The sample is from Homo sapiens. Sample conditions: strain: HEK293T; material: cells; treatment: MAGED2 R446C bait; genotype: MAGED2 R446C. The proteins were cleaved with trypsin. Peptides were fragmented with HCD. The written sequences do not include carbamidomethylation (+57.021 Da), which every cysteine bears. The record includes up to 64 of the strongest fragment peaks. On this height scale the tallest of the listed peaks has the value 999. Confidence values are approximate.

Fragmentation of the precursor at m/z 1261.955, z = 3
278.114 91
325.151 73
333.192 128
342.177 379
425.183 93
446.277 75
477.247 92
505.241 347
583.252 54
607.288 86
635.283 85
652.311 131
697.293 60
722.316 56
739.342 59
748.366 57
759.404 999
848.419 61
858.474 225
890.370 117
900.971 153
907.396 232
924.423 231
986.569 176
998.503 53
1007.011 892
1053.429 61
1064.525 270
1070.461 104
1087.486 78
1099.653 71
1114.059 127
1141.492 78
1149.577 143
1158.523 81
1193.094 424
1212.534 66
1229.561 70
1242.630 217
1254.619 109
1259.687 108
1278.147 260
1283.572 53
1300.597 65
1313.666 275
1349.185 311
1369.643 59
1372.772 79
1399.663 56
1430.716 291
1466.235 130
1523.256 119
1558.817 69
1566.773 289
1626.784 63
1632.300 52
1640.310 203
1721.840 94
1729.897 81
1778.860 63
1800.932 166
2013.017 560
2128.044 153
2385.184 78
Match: NLNYFSNAYAAAVSAVDPDAGNGELCIKVPSELWK (prob. 0.99)
Mods: only the fixed ones; Chemical formula: C169H255N43O54S; Calculated mass: 3782.8250 Da; Share of listed intensity explained: 92%; Bonds covered: 26 of 34; Protein's organism: Homo sapiens; Observed mass: 3782.843 Da
Labelled peaks:
m/z 278.11: internal NY
m/z 325.15: b3-NH3
m/z 333.19: y2
m/z 342.18: b3
m/z 425.18: internal NYF
m/z 446.28: y3
m/z 477.25: a4
m/z 505.24: b4
m/z 635.28: b5-NH3
m/z 652.31: b5
m/z 722.32: b6-NH3
m/z 739.34: b6
m/z 759.40: y6
m/z 858.47: y7
m/z 900.97: y16 2+
m/z 907.40: b8-NH3
m/z 924.42: b8
m/z 986.57: y8
m/z 998.50: y18-NH3 2+
m/z 1007.01: y18 2+
m/z 1064.53: y19 2+
m/z 1070.46: b9-NH3
m/z 1087.49: b9
m/z 1099.65: y9
m/z 1114.06: y20 2+
m/z 1141.49: b10-NH3
m/z 1149.58: y21 2+
m/z 1158.52: b10
m/z 1193.09: y22 2+
m/z 1212.53: b11-NH3
m/z 1229.56: b11
m/z 1242.63: y23 2+
m/z 1259.69: y10
m/z 1278.15: y24 2+
m/z 1283.57: b12-NH3
m/z 1300.60: b12
m/z 1313.67: y25 2+
m/z 1349.19: y26 2+
m/z 1372.77: y11
m/z 1399.66: b13
m/z 1430.72: y27 2+
m/z 1466.24: y28 2+
m/z 1523.26: y29 2+
m/z 1566.77: y30 2+
m/z 1640.31: y31 2+
m/z 1721.84: y32 2+
m/z 1729.90: y15
m/z 1778.86: y33 2+
m/z 1800.93: y16
m/z 2013.02: y18
m/z 2128.04: y19
m/z 2385.18: y22